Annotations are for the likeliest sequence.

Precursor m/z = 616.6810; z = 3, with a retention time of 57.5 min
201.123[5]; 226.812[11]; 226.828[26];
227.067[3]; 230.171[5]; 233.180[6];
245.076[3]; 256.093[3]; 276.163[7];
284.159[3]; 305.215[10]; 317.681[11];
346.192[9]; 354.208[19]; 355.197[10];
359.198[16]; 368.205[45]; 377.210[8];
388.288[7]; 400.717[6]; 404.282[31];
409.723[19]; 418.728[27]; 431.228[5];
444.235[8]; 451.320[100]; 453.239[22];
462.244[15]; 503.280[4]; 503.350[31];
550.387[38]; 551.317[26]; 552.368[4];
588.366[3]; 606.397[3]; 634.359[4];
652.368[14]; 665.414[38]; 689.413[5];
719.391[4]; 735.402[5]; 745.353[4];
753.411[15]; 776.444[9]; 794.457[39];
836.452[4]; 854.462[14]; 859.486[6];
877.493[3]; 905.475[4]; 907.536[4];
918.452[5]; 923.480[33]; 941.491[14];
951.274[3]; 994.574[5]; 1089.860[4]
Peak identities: 451.320 y1; 794.457 y4; 665.414 y3; 550.387 y2; 923.480 b6-H2O; 404.282 b1; 551.317 b2; 753.411 b4; 652.368 b3; 854.462 b5; 941.491 b6; 305.215 whole tag; 776.444 y4-H2O; 201.123 int. SI; 994.574 y6; 689.413 b4-CH4SO; 735.402 b4-H2O; 836.452 b5-H2O; 634.359 b3-H2O; 907.536 y5; 245.076 int. ED; 227.067 int. ED-H2O; 877.493 b6-CH4SO; 588.366 b3-CH4SO
Peptide candidates:
#1 (+304.21)-VM(+15.99)TTTSIEDVK(+304.21)	near certain, 99%
Mods: a TMTpro tag on the N-terminus, oxidation on M2 and a TMTpro tag on K11
Formula: C67[13C]14H140N14[15N]4O27S
Error: +0.2 ppm
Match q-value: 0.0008
Protein's organism: Bdellovibrio bacteriovorus

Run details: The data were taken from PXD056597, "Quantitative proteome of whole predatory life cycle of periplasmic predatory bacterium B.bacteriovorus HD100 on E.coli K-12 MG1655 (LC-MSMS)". Species of origin: Bdellovibrio bacteriovorus HD100. The sample: strain: HD100 and K-12 MG1655; material: cell pellet; genotype: wild type; medium: Ca/HEPES buffer. Enzyme used for proteolysis: trypsin. Recorded on Orbitrap Fusion Lumos.